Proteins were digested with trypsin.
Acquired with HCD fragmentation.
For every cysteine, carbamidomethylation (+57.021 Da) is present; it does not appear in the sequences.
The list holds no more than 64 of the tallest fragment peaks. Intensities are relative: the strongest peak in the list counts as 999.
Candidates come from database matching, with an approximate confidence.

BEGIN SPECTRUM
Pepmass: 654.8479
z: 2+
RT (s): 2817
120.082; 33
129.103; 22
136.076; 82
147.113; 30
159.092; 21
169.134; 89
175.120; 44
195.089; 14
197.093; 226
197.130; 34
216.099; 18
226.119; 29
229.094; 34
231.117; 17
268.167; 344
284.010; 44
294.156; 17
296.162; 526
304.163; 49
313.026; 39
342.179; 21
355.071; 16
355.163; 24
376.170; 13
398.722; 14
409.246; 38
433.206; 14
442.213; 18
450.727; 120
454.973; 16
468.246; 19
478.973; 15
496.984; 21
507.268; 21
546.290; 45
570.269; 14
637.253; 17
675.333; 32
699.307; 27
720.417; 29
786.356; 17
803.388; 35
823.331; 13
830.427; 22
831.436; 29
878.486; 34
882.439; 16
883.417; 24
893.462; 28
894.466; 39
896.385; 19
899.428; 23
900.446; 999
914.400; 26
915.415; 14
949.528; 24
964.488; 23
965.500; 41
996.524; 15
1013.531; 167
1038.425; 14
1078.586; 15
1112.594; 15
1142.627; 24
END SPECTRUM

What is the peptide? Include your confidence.
(ac)-GPVLPQELEER
Est. probability: 99%

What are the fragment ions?
900.446 -> y7; 296.162 -> b3; 268.167 -> a3; 197.093 -> b2; 1013.531 -> y8; 450.727 -> y7(2+); 169.134 -> PV-CO internal; 304.163 -> y2; 546.290 -> y4; 175.120 -> y1; 409.246 -> b4; 803.388 -> y6; 197.130 -> PV internal; 675.333 -> y5; 226.119 -> PQ internal; 355.163 -> PQE internal; 883.417 -> y7-NH3; 507.268 -> y8(2+); 468.246 -> LPQE internal; 442.213 -> y7-NH3(2+); 882.439 -> y7-H2O; 1112.594 -> y9; 433.206 -> y3